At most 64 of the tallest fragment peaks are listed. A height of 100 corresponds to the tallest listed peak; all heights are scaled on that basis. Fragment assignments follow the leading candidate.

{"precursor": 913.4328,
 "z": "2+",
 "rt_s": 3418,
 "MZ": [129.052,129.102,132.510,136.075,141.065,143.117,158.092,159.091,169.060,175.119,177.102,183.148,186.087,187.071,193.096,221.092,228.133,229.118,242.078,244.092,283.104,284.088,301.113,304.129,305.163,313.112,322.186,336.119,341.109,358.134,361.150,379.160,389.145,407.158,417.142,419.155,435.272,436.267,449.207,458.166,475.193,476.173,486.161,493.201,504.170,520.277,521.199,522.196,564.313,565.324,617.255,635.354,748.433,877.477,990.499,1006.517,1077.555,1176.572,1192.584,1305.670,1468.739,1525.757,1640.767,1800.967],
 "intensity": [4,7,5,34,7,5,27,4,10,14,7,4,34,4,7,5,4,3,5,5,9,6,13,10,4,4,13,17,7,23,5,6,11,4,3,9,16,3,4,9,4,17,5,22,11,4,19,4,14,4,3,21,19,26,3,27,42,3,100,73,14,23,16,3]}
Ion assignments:
175.119  y1
322.186  y2
435.272  y3
564.313  y4
635.354  y5
748.433  y6
877.477  y7
1006.517  y8
1077.555  y9
1192.584  y10
1305.670  y11
1468.739  y12
1525.757  y13
1640.767  y14
186.087  b2
301.113  b3
358.134  b4
521.199  b5
305.163  y2-NH3
169.060  b2-NH3
283.104  b3-H2O
284.088  b3-NH3
341.109  b4-NH3
504.170  b5-NH3
617.255  b6-NH3
158.092  a2
493.201  a5
187.071  internal-AD
193.096  internal-GY-CO
221.092  internal-GY
229.118  internal-ID
244.092  internal-ADG
336.119  internal-DGY
407.158  internal-ADGY
136.075  Imm-Y
Candidate: NADGYIDAEELAEIFR
Chance of being right: 99%
Mods: none
Elemental formula: C80H120N20O29
Calculated mass: 1824.8530 Da
Mass error: -1.1 ppm
Backbone bonds with an ion: 14 of 15
Order not shown by the fragments: N1-A2

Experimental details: Sample details: material: liver. Digestion: trypsin. The experiment used HCD for fragmentation.